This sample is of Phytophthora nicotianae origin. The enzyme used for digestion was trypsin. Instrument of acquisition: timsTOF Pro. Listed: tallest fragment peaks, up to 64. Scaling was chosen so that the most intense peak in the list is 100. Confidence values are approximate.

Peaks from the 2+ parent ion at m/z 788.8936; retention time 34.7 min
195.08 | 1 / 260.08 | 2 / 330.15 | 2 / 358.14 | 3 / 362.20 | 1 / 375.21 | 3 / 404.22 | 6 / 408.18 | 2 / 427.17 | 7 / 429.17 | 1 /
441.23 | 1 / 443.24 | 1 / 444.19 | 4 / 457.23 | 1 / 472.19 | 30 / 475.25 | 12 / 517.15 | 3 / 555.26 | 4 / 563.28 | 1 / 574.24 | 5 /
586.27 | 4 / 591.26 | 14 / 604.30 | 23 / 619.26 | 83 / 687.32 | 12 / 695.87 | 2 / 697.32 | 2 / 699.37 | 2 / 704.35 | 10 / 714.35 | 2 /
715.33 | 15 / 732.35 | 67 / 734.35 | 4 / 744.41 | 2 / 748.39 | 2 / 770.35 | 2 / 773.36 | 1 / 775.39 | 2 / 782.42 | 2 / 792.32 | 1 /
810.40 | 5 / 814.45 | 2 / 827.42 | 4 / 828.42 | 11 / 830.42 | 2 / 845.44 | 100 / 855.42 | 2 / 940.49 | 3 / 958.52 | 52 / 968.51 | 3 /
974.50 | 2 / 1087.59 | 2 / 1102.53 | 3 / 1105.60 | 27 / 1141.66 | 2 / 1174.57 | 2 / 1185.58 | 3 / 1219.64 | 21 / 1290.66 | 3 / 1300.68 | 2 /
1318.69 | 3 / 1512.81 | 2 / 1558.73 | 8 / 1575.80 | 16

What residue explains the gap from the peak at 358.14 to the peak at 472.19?
The match is asparagine (N): gap 114.05, residue mass 114.04.

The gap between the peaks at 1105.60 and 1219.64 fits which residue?
Between the peaks lies a gap of 114.04, matching asparagine (N), for which the residue mass is 114.04.

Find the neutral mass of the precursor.
The value is 1575.773 Da, the product of (m/z − 1.00728) and 2.

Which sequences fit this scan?
(-17.03)-QM(+15.99)VNFILQEAQEK
Posterior probability: 99%

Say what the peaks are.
{"195.08": "b2-CH4SO", "330.15": "a3", "358.14": "b3", "375.21": "internal NFI", "404.22": "y3", "444.19": "a4", "472.19": "b4", "475.25": "y4", "555.26": "b5-CH4SO", "591.26": "a5", "604.30": "y5", "619.26": "b5", "714.35": "y6-H2O", "715.33": "b6-NH3", "732.35": "y6", "827.42": "b7-H2O", "828.42": "y7-NH3", "845.44": "b7", "958.52": "y8", "1087.59": "y9-H2O", "1102.53": "b9", "1105.60": "y9", "1219.64": "y10", "1300.68": "y11-H2O", "1318.69": "y11"}